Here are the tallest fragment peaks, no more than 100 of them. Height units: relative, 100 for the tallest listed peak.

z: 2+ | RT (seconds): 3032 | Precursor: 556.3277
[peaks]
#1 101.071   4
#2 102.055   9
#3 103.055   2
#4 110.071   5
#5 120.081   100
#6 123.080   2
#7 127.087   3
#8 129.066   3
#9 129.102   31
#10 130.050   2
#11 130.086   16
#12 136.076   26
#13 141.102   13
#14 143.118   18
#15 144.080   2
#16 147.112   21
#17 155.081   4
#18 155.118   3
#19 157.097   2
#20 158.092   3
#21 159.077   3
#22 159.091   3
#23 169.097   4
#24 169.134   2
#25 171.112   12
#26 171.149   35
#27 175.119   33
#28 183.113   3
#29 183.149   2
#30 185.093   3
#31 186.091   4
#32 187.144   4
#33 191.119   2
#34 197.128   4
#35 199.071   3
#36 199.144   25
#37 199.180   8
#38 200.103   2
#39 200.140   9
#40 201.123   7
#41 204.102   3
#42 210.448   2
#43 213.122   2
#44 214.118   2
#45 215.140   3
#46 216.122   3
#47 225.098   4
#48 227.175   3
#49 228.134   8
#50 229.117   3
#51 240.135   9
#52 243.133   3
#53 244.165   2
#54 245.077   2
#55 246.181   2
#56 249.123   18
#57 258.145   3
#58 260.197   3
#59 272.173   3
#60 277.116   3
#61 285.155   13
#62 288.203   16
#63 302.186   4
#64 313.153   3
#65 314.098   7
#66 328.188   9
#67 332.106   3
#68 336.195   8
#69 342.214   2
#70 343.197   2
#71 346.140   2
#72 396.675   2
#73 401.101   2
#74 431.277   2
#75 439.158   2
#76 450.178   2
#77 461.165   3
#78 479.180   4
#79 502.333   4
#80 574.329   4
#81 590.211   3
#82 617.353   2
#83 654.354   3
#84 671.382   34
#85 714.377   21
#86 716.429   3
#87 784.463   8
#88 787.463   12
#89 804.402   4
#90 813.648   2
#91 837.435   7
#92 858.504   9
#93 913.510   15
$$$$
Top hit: VVELPTNLAR
P(correct): 99%
Molecular formula: C49H86N14O15
Calculated monoisotopic mass: 1110.6397 Da
Intensity explained: 26%
Bonds covered: 5 of 9
Source protein: Phosphoinositide phospholipase C (PHATRDRAFT_49771, B7GBU7)
Organism: Phaeodactylum tricornutum
Precursor neutral mass: 1110.641 Da
Explained peaks: immonium E 102.055; y1-17 158.092; a2 171.149; y1 175.119; b2 199.144; internal-PTN 313.153; b3 328.188; y6(2+) 336.195; y3-17 342.214; y5 574.329; y6-17 654.354; y6 671.382; y7 784.463; y8 913.510

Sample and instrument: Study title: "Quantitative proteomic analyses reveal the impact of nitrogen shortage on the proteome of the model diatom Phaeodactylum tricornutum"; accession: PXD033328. Derived from Phaeodactylum tricornutum. Recorded for this sample: strain: Pt1 CCMP2561; material: cells; time: 7 days. The protein sample was treated with trypsin for digestion. Setup: Q Exactive HF, HCD.